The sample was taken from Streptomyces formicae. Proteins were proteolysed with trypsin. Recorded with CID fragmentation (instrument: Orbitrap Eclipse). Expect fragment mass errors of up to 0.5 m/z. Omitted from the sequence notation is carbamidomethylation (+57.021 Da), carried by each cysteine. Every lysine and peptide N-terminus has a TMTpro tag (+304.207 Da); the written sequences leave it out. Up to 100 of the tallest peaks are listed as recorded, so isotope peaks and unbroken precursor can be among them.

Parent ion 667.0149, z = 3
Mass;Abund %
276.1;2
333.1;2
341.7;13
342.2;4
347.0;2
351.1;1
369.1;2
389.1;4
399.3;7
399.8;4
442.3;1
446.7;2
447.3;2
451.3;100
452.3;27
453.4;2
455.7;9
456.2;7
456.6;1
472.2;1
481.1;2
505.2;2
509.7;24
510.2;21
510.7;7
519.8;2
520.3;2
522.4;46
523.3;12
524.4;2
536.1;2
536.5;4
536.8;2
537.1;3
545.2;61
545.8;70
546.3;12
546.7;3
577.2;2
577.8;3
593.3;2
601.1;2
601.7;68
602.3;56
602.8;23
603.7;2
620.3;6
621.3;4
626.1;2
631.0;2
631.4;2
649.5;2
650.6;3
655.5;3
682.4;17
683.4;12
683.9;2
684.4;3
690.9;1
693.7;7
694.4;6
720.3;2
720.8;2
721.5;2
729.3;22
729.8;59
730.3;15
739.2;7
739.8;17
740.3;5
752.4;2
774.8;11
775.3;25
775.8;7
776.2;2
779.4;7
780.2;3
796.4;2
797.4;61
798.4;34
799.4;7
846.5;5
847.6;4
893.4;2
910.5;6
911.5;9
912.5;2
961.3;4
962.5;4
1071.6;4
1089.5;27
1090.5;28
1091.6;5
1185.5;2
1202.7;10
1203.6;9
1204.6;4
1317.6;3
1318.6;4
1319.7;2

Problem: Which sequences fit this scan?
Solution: VTDPEDGAIDCAK (0.99)

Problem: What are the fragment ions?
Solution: y(3)++ = 341.7, y(4)++ = 399.3, y(1) = 451.3, y(1) iso1 = 452.3, y(5)++ = 455.7, b(7)++ = 509.7, y(7)++ = 519.8, y(2) = 522.4, y(2) iso1 = 523.3, b(8)++ = 545.2, y(8)++ = 577.2, b(9)++ = 601.7, b(3) = 620.3, y(3) = 682.4, b(11)++ = 739.8, b(12)++ = 775.3, y(4)-H2O = 779.4, y(4)-H2O iso1 = 780.2, y(4) = 797.4, b(5) = 846.5, y(5) = 910.5, b(8) = 1089.5, b(9) = 1202.7, b(9) iso1 = 1203.6, b(10) = 1317.6

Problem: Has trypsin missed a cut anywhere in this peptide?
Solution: Zero.